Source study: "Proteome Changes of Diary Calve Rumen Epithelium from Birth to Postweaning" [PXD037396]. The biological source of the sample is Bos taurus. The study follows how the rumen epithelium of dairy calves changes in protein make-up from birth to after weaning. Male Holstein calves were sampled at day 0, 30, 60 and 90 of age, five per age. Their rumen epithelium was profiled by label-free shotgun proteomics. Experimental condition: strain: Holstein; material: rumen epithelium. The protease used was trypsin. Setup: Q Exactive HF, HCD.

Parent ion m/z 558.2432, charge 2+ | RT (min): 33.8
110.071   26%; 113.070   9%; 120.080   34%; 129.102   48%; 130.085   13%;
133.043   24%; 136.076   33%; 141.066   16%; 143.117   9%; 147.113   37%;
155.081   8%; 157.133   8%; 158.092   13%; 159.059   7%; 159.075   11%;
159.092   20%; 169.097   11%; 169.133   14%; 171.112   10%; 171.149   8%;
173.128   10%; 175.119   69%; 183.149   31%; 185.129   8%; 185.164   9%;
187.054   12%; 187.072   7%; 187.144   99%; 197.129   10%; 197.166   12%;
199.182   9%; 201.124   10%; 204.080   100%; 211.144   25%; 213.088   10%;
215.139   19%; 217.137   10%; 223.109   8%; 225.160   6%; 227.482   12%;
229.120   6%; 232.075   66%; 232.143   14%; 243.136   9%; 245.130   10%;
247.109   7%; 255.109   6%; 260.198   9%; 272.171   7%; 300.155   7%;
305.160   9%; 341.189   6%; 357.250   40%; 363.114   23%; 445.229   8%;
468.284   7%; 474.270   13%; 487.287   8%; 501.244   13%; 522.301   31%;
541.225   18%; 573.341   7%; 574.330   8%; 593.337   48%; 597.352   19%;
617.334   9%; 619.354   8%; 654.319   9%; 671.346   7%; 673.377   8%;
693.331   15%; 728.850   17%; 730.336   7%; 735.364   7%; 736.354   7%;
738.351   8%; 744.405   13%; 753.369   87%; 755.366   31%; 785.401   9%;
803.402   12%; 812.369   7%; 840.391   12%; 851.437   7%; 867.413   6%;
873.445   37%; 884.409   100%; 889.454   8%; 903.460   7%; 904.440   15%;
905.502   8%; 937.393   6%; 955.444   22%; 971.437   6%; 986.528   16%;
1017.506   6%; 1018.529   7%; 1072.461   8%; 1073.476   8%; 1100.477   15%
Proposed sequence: C(cam)AMC(cam)ASLFR
Certainty: 0.99
Modified residues: carbamidomethylation on C1 and carbamidomethylation on C4
Bonds covered: 6 of 8
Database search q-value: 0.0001
From protein: SPINK5 protein (SPINK5, A6QQG1)
Precursor neutral mass: 1114.472 Da
Order not fixed by the main ion series: S6-F8
Identified fragments: y1 +R at 175.119, y4 +SLF at 522.301, y5 +A at 593.337, y6 +C(cam) at 753.369, y7 +M at 884.409, y8 +A at 955.444, b2 +C(cam)A at 232.075, b3 +M at 363.114, y1-NH3 at 158.092, y2-NH3 at 305.160, y6-H2O at 735.364, a1 at 133.043, a2 at 204.080, imm(F) at 120.080